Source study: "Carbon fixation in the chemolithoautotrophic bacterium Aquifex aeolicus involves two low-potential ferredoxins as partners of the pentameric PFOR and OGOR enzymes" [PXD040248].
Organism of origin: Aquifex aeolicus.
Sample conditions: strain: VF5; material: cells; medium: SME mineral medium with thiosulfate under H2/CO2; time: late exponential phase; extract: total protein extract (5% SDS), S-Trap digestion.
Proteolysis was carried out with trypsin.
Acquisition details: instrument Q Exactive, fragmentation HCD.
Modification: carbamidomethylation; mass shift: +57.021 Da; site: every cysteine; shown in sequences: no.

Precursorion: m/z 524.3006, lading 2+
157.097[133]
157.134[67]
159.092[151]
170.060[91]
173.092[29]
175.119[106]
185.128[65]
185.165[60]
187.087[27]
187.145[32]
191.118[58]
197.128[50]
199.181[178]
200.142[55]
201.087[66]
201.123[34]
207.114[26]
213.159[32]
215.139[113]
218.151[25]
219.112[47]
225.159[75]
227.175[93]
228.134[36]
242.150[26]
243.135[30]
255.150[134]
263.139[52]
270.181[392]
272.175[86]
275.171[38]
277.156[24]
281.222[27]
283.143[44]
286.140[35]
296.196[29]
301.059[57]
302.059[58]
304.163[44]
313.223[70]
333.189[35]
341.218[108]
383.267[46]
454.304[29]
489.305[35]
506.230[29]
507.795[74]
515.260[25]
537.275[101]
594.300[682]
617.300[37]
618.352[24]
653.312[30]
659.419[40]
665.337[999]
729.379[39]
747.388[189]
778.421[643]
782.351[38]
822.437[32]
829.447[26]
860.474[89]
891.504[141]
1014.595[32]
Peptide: GVILAGGFGTR (near certain)
PTMs: none
Formula: C47H78N14O13
Theoretical neutral mass: 1046.5873 Da
Precursor mass error: -0.6 ppm
Share of listed intensity explained: 61%
Backbone bonds with an ion: 7 of 10
From protein: Mannose-1-phosphate guanyltransferase (mpg, O66933)
Assigned peaks: 175.119 is y1, 333.189 is y3, 537.275 is y5, 594.300 is y6, 665.337 is y7, 778.421 is y8, 891.504 is y9, 157.097 is b2, 270.181 is b3, 383.267 is b4, 454.304 is b5, 157.134 is internal LA-CO, 185.128 is internal LA, 185.165 is internal VI-CO, 199.181 is internal IL-CO, 213.159 is internal VI, 227.175 is internal IL, 242.150 is internal LAG